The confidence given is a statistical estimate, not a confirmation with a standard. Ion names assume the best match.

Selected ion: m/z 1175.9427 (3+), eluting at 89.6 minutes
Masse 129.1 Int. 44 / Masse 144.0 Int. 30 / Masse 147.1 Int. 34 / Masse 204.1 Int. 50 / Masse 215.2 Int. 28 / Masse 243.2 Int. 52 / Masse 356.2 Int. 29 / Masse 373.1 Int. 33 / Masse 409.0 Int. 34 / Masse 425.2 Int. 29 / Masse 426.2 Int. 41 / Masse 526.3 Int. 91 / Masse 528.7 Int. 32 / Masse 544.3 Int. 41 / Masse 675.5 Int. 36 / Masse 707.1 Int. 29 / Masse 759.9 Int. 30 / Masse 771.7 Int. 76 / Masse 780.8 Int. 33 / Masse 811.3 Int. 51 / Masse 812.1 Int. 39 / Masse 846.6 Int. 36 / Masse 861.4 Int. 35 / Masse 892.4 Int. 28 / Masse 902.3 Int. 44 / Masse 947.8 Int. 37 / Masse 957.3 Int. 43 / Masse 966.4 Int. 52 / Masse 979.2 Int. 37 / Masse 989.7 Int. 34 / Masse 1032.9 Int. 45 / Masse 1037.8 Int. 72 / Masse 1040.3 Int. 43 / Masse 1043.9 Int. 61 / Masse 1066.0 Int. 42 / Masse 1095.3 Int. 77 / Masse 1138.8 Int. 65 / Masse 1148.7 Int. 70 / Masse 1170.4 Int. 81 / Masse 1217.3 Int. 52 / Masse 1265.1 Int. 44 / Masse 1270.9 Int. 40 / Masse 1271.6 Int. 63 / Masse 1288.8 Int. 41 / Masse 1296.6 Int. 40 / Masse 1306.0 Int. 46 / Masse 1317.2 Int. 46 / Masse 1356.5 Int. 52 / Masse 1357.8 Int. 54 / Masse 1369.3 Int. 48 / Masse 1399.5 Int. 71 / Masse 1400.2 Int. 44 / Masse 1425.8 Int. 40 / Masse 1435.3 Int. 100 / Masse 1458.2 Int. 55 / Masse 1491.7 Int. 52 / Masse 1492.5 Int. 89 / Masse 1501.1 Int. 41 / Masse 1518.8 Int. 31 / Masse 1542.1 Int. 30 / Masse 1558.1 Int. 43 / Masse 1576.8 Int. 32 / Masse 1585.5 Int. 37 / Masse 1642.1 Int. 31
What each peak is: y(1)-H2O = 129.1, y(1) = 147.1, a(2) = 215.2, b(2) = 243.2, b(3) = 356.2, y(3) = 373.1, b(4)-H2O = 425.2, b(5) = 544.3, y(12)++ = 707.1, b(16)++ = 892.4, y(26)+++ = 957.3, b(27)+++ = 966.4, y(30)+++ = 1095.3, y(21)++ = 1148.7, y(22)++ = 1217.3, y(24)++ = 1356.5, y(25)++ = 1400.2, y(26)++ = 1435.3, y(27)++ = 1491.7, y(14) or y(28)++ = 1542.1
Proposed sequence: IEISTIASN(deam)YHLEVNPSDAGNSDRVVIQELLK (60%); else IEISTIASNYHLEVN(deam)PSDAGNSDRVVIQELLK (10%); else IEISTIASNYHLEVNPSDAGNSDRVVIQ(deam)ELLK (5%)

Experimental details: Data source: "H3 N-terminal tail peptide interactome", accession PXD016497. The sample was obtained from Xenopus laevis. The sample: material: egg extract; extract: biotinylated H3.3 N-terminal tail peptide pull-down, streptavidin beads. For digestion, trypsin was used. For these measurements the instrument was Orbitrap Fusion and fragmentation was done by HCD. Fragment m/z values are accurate only to about 0.5.